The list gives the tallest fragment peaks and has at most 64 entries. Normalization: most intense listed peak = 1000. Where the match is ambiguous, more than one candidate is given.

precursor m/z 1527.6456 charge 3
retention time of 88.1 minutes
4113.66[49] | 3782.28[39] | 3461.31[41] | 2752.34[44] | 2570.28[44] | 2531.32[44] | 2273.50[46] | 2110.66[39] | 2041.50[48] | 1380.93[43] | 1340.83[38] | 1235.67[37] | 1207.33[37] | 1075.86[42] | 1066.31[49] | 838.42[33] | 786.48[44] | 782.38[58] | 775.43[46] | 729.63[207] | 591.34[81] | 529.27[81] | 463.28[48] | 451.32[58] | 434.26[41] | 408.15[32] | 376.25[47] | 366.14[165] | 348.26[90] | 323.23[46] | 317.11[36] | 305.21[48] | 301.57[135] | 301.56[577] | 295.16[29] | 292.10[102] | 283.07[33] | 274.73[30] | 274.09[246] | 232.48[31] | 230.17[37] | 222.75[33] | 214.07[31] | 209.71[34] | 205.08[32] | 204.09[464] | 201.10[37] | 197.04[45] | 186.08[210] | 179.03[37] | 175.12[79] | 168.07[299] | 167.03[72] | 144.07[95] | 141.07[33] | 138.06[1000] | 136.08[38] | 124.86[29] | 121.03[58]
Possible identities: no peptide assigned
Measured neutral mass: 4579.915 Da

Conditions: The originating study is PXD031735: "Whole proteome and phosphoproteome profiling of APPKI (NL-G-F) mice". Species of origin: Mus musculus. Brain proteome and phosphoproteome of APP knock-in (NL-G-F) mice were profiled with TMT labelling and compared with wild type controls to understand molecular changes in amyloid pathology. Experimental condition: material: brain. The proteins had been digested by trypsin. Instrument: Q Exactive HF; fragmentation: HCD.